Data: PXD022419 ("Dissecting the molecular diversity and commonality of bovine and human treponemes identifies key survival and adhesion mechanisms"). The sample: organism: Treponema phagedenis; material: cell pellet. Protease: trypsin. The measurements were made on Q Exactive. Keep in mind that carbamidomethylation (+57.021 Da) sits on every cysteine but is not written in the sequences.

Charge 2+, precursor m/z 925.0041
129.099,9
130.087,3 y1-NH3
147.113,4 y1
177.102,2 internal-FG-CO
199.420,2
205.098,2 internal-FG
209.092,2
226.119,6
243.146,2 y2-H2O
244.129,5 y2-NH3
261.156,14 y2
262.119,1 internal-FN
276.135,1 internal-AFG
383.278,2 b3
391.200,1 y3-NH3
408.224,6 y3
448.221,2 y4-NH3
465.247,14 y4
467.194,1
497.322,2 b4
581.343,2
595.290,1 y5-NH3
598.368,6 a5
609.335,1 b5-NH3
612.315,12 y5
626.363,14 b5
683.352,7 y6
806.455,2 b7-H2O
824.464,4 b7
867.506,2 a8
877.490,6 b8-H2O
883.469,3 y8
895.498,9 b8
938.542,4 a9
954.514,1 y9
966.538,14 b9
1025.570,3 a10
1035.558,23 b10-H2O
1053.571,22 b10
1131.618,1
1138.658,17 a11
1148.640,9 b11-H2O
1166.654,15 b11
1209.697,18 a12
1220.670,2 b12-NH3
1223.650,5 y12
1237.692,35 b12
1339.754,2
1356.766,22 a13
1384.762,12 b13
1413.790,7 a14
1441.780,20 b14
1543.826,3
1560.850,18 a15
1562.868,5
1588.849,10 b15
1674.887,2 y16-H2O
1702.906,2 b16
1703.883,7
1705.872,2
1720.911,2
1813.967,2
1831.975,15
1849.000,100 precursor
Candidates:
1) RIINEPTAASLAFGFNK - 99%
Mods: none
Molecular formula: C84H133N23O24
Explained intensity: 89%
Cleavages seen: 13 of 16
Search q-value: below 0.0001
Neutral mass: 1847.994 Da